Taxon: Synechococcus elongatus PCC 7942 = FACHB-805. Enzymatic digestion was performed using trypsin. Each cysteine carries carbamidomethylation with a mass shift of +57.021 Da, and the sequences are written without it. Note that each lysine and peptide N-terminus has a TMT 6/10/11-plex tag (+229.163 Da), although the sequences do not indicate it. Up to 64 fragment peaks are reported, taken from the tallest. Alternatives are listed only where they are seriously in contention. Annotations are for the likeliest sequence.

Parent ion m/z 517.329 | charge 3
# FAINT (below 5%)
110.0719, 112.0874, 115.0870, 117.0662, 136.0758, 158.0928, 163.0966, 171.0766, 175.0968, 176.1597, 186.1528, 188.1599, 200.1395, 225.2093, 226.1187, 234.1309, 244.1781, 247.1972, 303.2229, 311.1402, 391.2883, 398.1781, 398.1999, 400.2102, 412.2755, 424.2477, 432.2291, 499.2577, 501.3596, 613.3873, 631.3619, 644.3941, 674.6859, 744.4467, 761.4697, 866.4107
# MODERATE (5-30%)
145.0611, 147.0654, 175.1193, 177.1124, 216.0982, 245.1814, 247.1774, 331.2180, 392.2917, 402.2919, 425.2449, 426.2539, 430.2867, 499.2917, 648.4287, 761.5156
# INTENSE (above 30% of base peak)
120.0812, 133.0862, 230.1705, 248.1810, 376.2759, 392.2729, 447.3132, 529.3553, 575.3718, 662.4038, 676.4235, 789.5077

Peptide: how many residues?
Peptide length = 11 residues.

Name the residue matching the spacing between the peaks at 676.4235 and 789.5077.
The residue matching the gap of 113.0842 is leucine or isoleucine (L/I), residue mass 113.0841.

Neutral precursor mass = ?
1548.965 Da; that is (m/z − 1.00728) times 3.

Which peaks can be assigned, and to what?
mz,ion
376.2759,y1+ +K
447.3132,y2+ +A
575.3718,y4+ +GA
662.4038,y5+ +S
761.4697,y6+ +V
331.2180,b1+ +T
430.2867,b2+ +V
529.3553,b3+ +V
676.4235,b4+ +F
789.5077,b5+ +L
644.3941,y5-H2O+
744.4467,y6-NH3+
412.2755,b2-H2O+
303.2229,a1+
402.2919,a2+
501.3596,a3+
648.4287,a4+
761.5156,a5+
117.0662,int. SG-CO
145.0611,int. SG
216.0982,int. SGA
120.0812,immonium F
230.1705,tag ion

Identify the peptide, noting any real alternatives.
TVVFLVSGAAK (99%)

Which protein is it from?
6-phosphogluconolactonase (pgl, Q31QV8), residues 188 to 198 (not unique: other genes encoding it, 1).

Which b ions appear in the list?
b1, b2, b3, b4 and b5.

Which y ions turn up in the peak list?
y1, y2, y4, y5 and y6.